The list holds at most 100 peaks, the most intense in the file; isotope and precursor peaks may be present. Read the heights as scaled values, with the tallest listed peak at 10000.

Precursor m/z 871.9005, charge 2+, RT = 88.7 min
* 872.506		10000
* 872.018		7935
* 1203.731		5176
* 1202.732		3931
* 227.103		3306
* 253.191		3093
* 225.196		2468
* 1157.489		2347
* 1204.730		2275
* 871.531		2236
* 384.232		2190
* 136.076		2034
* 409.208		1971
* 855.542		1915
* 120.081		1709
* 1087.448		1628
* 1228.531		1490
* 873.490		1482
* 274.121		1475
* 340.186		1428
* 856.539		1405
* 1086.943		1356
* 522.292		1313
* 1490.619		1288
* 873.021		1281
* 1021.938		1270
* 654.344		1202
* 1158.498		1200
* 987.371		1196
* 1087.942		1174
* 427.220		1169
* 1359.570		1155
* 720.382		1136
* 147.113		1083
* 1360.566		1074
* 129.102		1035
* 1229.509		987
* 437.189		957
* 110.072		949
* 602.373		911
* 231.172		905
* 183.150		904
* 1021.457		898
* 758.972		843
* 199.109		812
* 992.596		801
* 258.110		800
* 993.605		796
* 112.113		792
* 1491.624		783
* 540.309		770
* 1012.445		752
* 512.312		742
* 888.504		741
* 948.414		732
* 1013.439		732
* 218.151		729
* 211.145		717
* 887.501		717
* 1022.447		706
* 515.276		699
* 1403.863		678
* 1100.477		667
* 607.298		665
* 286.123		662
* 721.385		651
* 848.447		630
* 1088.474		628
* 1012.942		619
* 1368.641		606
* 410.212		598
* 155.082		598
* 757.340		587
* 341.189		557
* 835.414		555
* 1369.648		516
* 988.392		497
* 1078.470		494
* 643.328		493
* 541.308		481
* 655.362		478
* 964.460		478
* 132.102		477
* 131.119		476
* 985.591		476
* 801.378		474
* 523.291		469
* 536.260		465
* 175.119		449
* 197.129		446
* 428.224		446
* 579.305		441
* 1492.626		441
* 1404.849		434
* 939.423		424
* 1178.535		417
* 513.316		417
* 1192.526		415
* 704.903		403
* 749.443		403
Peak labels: y1 +R 175.119, y6 757.340, y8 +DD 987.371, y9 +I 1100.477, y10 +G 1157.489, y11 +A 1228.531, y12 +M 1359.570, y13 +M 1490.619, b2 +[+26.0157]-LL 253.191, b3 +M 384.232, b4 +M 515.276, b6 +AG 643.328, a1 112.113, a2 225.196, Y immonium 136.076, y10 iso1 1158.498, y12 iso1 1360.566, y13 iso1 1491.624, y13 iso2 1492.626
Plausible peptides:
1) [+26.0157]-LLMMAGIDDC[+57.0215]YTSAR | 0.85
Mods: an acetaldehyde adduct on the N-terminus and carbamidomethylation on C10
Precursor mass error: +1.5 ppm
Matched intensity: 20%
Cleavages seen: 8 of 14
Neutral mass: 1741.786 Da

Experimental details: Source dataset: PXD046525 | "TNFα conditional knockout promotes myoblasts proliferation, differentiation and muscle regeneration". Sample origin: Mus musculus. Experimental condition: material: primary myoblasts; genotype: floxed control (Tnf flox); time: 2 days differentiation; extract: nuclear protein fraction. The enzyme used for digestion was trypsin. Tandem mass spectra were obtained on Orbitrap Exploris 480 by means of HCD fragmentation.